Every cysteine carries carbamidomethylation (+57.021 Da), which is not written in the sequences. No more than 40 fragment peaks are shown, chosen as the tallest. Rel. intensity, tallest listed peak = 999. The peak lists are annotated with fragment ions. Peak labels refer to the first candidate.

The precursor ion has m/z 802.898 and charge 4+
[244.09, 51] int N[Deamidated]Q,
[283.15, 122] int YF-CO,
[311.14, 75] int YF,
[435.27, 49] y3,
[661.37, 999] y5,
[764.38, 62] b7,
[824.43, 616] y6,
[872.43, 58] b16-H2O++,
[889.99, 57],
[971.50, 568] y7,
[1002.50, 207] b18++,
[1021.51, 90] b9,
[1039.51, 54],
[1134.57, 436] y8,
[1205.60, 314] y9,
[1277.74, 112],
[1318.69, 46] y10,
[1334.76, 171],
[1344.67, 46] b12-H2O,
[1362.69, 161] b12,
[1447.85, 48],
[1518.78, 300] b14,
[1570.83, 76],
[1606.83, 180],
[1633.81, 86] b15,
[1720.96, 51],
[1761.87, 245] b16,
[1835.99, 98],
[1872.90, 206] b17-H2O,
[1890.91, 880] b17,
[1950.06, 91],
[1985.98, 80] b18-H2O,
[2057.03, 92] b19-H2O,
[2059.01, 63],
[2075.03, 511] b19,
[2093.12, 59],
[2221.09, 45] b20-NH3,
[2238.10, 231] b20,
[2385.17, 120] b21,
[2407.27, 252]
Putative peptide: EGIHAQQKEPMIGVN[Deamidated]QELAYFYPELFR (95%)
Mods: deamidation on N15
Elemental formula: C147H218N36O43S
Calculated mass: 3207.5699 Da
Matched intensity: 84%
Bonds covered: 13 of 26
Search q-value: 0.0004
Protein: Alpha-S1-casein (CSN1S1, P02662)
Organism: Bos taurus

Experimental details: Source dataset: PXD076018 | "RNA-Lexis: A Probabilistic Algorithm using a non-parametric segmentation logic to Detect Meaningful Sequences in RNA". The material is from Homo sapiens. Digestion protease: trypsin. Which instrument? Orbitrap Exploris 480. Charge deconvolution was applied to those fragments whose charge was readable.